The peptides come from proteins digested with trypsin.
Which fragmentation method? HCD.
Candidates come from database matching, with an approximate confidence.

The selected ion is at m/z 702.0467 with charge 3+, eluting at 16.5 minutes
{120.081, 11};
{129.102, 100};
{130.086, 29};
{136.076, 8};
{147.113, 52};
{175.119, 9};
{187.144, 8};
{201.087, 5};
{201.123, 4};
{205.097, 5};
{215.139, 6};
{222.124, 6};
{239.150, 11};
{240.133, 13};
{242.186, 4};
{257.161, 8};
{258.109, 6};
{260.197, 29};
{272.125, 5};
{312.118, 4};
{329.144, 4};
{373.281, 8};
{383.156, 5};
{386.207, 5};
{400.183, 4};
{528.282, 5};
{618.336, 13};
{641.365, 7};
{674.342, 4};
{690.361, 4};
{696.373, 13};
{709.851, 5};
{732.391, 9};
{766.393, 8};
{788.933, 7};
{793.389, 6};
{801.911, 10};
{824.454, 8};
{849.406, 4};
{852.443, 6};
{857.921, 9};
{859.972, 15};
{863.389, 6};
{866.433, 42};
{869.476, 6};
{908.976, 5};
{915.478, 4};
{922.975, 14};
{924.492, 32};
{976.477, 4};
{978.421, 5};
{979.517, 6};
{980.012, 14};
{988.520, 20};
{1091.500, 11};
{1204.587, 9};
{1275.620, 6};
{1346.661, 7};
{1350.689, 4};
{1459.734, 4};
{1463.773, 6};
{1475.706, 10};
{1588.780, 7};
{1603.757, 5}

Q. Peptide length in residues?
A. Residue count: 18.

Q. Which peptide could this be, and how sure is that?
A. KQEAAILDYDRDIAEIIK, very strong, 99%

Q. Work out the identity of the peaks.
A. 120.081 b2-H2O(2+) | 129.102 y1-H2O | 130.086 y1-NH3 | 136.076 imm Y | 147.113 y1 | 187.144 y3(2+) | 201.087 int EA | 239.150 b2-H2O | 240.133 b2-NH3 | 242.186 y2-H2O | 257.161 b2 | 258.109 int QE | 260.197 y2 | 272.125 int EAA | 329.144 int QEA | 373.281 y3 | 386.207 b3 | 400.183 int QEAA | 528.282 b5 | 618.336 y10(2+) | 641.365 b6 | 696.373 prec-NH3(3+) | 709.851 b12(2+) | 732.391 y12(2+) | 766.393 b13(2+) | 788.933 y13(2+) | 801.911 b14(2+) | 824.454 y14(2+) | 852.443 b8-NH3 | 857.921 b15-NH3(2+) | 859.972 y15(2+) | 866.433 b15(2+) | 869.476 b8 | 922.975 b16(2+) | 924.492 y16(2+) | 979.517 b17(2+) | 980.012 y17-NH3(2+) | 988.520 y17(2+) | 1350.689 y11 | 1463.773 y12